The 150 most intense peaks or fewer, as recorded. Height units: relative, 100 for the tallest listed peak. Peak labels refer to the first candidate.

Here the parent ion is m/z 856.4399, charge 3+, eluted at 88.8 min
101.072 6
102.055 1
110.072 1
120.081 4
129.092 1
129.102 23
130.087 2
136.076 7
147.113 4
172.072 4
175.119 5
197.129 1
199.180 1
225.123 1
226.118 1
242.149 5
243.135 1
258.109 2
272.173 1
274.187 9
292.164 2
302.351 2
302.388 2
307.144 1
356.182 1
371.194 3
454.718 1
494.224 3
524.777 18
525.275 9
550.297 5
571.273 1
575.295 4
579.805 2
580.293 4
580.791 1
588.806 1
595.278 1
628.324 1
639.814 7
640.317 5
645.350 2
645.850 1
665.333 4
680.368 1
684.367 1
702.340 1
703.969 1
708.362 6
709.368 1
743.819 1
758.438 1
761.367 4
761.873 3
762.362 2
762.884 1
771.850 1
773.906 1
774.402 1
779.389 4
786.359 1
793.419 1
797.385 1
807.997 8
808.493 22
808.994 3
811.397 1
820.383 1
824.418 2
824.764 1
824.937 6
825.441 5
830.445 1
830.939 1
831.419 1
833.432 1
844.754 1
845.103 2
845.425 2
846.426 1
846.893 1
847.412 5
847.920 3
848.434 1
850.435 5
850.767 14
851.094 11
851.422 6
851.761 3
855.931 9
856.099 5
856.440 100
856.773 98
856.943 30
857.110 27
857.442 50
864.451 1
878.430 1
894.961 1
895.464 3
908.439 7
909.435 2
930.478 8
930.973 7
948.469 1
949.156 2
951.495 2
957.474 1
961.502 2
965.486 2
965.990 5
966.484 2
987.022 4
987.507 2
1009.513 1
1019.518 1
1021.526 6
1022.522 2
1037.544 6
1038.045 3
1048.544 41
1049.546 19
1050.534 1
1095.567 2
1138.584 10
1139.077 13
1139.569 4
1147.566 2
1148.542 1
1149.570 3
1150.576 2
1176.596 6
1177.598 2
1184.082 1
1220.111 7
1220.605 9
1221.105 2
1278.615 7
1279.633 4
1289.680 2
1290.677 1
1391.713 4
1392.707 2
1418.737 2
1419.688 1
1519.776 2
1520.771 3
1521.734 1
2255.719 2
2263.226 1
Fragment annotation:
| m/z | ion |
|---|---|
| 175.119 | y_1 |
| 274.187 | y_2 |
| 550.297 | y_4 |
| 665.333 | y_5 |
| 793.419 | y_6 |
| 864.451 | y_7 |
| 951.495 | y_8 |
| 1048.544 | y_9 |
| 524.777 | y_9²⁺ |
| 1176.596 | y_10 |
| 588.806 | y_10²⁺ |
| 1289.680 | y_11 |
| 645.350 | y_11²⁺ |
| 1418.737 | y_12 |
| 773.906 | y_13²⁺ |
| 830.445 | y_14²⁺ |
| 894.961 | y_15²⁺ |
| 930.478 | y_16²⁺ |
| 987.022 | y_17²⁺ |
| 1037.544 | y_18²⁺ |
| 1138.584 | y_20²⁺ |
| 1220.111 | y_21²⁺ |
| 292.164 | b_2 |
| 494.224 | b_4 |
| 595.278 | b_5 |
| 708.362 | b_6 |
| 779.389 | b_7 |
| 908.439 | b_8 |
| 454.718 | b_8²⁺ |
| 1021.526 | b_9 |
| 1149.570 | b_10 |
| 575.295 | b_10²⁺ |
| 1278.615 | b_11 |
| 639.814 | b_11²⁺ |
| 1391.713 | b_12 |
| 1519.776 | b_13 |
| 1009.513 | b_18²⁺ |
| 1147.566 | b_20²⁺ |
| 579.805 | y_10-H2O²⁺ |
| 580.293 | y_10-NH3²⁺ |
| 850.435 | precursor-H2O³⁺ |
| 850.767 | precursor-NH3³⁺ |
| 856.440 | precursor³⁺ |
| 225.123 | int. EL-H2O |
| 226.118 | int. QP |
| 242.149 | int. LQ |
| 243.135 | int. EL |
| 258.109 | int. QE |
| 371.194 | int. ELQ |
| 101.072 | immonium Q |
| 102.055 | immonium E |
| 120.081 | immonium F |
| 136.076 | immonium Y |
| 525.275 | y_9²⁺ M+1 |
| 580.791 | y_10-NH3²⁺ M+1 |
| 640.317 | b_11²⁺ M+1 |
| 645.850 | y_11²⁺ M+1 |
| 709.368 | b_6 M+1 |
| 774.402 | y_13²⁺ M+1 |
| 856.773 | precursor³⁺ M+1 |
| 857.110 | precursor³⁺ M+2 |
| 857.442 | precursor³⁺ M+3 |
| 909.435 | b_8 M+1 |
| 930.973 | y_16²⁺ M+1 |
| 1022.522 | b_9 M+1 |
| 1038.045 | y_18²⁺ M+1 |
| 1049.546 | y_9 M+1 |
| 1139.077 | y_20²⁺ M+1 |
| 1139.569 | y_20²⁺ M+2 |
| 1150.576 | b_10 M+1 |
| 1177.598 | y_10 M+1 |
| 1220.605 | y_21²⁺ M+1 |
| 1221.105 | y_21²⁺ M+2 |
| 1290.677 | y_11 M+1 |
| 1392.707 | b_12 M+1 |
| 1520.771 | b_13 M+1 |
Best match: KYSDTIAELQELQPSAKDFEVR - 0.99
Formula: C113H179N29O39; Calculated mass: 2566.2915 Da; Species: Homo sapiens

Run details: Sample source (organism): Homo sapiens. The sample: material: cultured breast cancer cells. The digest was prepared with trypsin. Ion dissociation was performed by HCD.